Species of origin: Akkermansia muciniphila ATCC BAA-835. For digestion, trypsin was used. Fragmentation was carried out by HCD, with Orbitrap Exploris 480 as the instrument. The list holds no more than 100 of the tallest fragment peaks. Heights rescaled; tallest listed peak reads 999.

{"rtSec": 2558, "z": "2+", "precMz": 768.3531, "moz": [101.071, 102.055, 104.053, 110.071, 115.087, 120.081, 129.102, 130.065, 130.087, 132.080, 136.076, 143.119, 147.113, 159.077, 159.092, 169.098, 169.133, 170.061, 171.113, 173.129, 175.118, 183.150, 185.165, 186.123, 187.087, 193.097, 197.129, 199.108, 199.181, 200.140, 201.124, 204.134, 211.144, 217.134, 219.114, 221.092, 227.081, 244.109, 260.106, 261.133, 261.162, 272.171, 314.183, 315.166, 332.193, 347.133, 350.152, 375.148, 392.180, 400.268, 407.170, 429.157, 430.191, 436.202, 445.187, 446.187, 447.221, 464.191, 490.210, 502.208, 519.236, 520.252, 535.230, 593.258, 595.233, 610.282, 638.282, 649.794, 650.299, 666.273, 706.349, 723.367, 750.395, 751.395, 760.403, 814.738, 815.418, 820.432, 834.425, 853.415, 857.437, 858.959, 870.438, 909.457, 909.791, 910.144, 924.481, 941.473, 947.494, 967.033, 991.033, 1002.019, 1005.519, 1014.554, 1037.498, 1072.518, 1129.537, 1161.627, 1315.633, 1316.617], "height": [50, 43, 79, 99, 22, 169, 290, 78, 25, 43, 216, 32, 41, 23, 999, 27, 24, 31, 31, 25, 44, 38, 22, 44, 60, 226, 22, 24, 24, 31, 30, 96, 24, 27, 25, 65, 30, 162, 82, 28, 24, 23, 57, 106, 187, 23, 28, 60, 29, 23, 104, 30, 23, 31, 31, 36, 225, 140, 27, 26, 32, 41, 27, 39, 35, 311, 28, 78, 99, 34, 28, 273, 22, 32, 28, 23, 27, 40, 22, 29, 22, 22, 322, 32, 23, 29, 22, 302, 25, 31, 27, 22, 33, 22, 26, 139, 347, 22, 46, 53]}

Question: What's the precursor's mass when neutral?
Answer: 1534.692 Da, where the mass equals 2 times (m/z − 1.00728).

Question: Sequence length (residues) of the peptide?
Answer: It has 13 residues.

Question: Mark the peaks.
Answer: y1 +K (147.11) | y2 +G (204.13) | y3 +Q (332.19) | y4 +D (447.22) | y5 +Y (610.28) | y6 +L (723.37) | y7 +F (870.44) | y8 +A (941.47) | y9 +M (1072.52) | y10 +G (1129.54) | b2 +GY (221.09) | b3 +W (407.17) | b4 +G (464.19) | b5 +M (595.23) | b6 +A (666.27) | y1-H2O (129.10) | y1-NH3 (130.09) | y2-H2O (186.12) | y3-H2O (314.18) | y3-NH3 (315.17) | y4-NH3 (430.19) | y5-NH3 (593.26) | y6-NH3 (706.35) | y7-NH3 (853.42) | y11-NH3 2+ (649.79) | b4-H2O (446.19) | a2 (193.10) | a4 (436.20) | internal-AF (219.11) | internal-WG (244.11) | internal-GMA (260.11) | internal-FL (261.16) | internal-YW (350.15) | internal-WGM (375.15) | internal-LYD (392.18) | imm. Q (101.07) | imm. M (104.05) | imm. F (120.08) | imm. Y (136.08) | imm. W (159.09) | y11-NH3 2+ M+1 (650.30)

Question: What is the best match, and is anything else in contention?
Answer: GYWGMAFLYDQGK
How sure: very strong, 99%

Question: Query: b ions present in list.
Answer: b2, b3, b4, b5 and b6.

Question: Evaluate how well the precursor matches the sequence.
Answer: The calculated m/z equals 768.3530; accordingly, the error equals +0.1 ppm.

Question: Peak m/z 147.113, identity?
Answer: Ion y1 is the peak at m/z 147.113: the last residue (K), charge 1+.

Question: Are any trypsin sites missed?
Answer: The peptide contains none.